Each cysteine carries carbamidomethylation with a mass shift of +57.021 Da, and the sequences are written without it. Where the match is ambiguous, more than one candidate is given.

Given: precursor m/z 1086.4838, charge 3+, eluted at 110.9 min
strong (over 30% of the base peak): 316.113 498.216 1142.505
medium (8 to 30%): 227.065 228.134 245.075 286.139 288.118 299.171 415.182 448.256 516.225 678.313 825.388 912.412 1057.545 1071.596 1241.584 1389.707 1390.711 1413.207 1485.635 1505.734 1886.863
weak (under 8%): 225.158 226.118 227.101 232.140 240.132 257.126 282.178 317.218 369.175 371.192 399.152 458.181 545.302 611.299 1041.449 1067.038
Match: [+42.0106]-SDAVTLNDDGLVETNWDEVTESFDDMGLK, probable, 90%
PTMs: acetylation on the N-terminus | Mass error: +1.7 ppm | Cleavages seen: 13 of 28 | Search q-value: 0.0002 | Measured neutral mass: 3256.430 Da
Peak labels: {"227.065": "b2-H2O", "228.134": "internal LN", "245.075": "b2", "286.139": "internal DAV", "288.118": "a3", "316.113": "b3", "317.218": "y3", "415.182": "b4", "448.256": "y4", "498.216": "b5-H2O", "516.225": "b5", "611.299": "b6-H2O", "678.313": "y6", "825.388": "y7", "912.412": "y8", "1041.449": "y9", "1142.505": "y10", "1241.584": "y11", "1485.635": "y13"}

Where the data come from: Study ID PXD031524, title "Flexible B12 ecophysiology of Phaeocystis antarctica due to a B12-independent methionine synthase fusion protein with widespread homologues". The sample derives from Phaeocystis antarctica. Enzyme: trypsin. These spectra were measured on Q Exactive.